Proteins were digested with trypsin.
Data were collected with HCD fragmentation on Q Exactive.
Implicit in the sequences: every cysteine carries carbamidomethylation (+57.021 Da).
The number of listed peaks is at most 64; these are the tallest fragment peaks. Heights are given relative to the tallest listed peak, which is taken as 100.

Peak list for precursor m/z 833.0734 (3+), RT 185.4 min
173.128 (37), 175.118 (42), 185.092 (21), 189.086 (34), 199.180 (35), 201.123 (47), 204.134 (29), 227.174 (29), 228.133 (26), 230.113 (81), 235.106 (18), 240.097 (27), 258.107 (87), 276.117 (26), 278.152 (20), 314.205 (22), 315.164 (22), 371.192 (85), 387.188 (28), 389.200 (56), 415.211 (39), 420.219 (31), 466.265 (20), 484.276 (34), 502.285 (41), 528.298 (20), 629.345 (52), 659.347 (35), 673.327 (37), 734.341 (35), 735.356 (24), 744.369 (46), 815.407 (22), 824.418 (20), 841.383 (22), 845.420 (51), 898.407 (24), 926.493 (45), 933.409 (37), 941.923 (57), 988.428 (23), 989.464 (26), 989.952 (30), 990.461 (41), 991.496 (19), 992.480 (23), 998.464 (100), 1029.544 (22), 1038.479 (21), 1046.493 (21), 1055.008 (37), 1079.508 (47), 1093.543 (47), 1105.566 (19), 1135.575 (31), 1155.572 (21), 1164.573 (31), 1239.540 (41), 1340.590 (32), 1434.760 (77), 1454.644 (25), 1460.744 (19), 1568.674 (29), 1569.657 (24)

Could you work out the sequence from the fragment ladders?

Converting the precursor at m/z 833.0734 (3+) to neutral mass gives 2496.198 Da.

Take water plus a proton (19.018) as the start and read the y series from the C-terminus:
y2 278.152: +259.134 = a gap (could be K + M, in either order)
y3 415.211: +137.059 = H
y4 528.298: +113.087 = L/I
y5 629.345: +101.047 = T
y6 744.369: +115.024 = possibly D
y7 845.420: +101.051 = T
y8 992.480: +147.060 = F
y9 1079.508: +87.028 = S
y10 1239.540: +160.032 = C(+57.02)
y11 1340.590: +101.050 = T
y12 1454.644: +114.054 = N
y13 1568.674: +114.030 = N
Last y ion to MH+: 928.53 = an unread stretch

For the b series, read from the N-terminus and start from a proton (1.007):
b2 189.086: +188.079 = a gap (could be G + M, or S + T, in either order)
b3 276.117: +87.031 = S
b4 389.200: +113.083 = L/I
b5 502.285: +113.085 = L/I

Between the cleavages of b 502.285 and y 1568.674, by the precursor mass: 427.25 = an unread stretch

Reading, N- to C-terminus: [188.079]SLL[427.25]NNTCSFT[115.024]TLH[259.134] (unresolved stretches are given as masses). L is written for L/I.

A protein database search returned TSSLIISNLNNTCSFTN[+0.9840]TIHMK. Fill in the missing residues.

188.079 Da is TS, whose residues add up to 188.080.
427.25 Da is ISNL, whose residues add up to 427.243.
115.024 Da is N[+0.9840], whose residues add up to 115.027.
259.134 Da is MK, whose residues add up to 259.135.
Calculated mass 2496.199 Da; observed 2496.198 Da.

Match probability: 0.99
Fragment annotation: int. SL-CO at 173.128; b2+ at 189.086; int. LI-CO at 199.180; int. SL at 201.123; int. LI at 227.174; int. NL at 228.133; int. SF at 235.106; b3-H2O+ at 258.107; b3+ at 276.117; y2+ at 278.152; int. SLI at 314.205; int. ISN at 315.164; b4-H2O+ at 371.192; b4+ at 389.200; y3+ at 415.211; b5-H2O+ at 484.276; b5+ at 502.285; y4+ at 528.298; y5+ at 629.345; y6+ at 744.369; y14++ at 841.383; y7+ at 845.420; y15++ at 898.407; y16-NH3++ at 933.409; y16++ at 941.923; y17-H2O++ at 989.464; y17-NH3++ at 989.952; y17-NH3++ isotope at 990.461; y8+ at 992.480; y17++ at 998.464; y18-NH3++ at 1046.493; y18++ at 1055.008; y9+ at 1079.508; y10+ at 1239.540; y11+ at 1340.590; y12+ at 1454.644; y13+ at 1568.674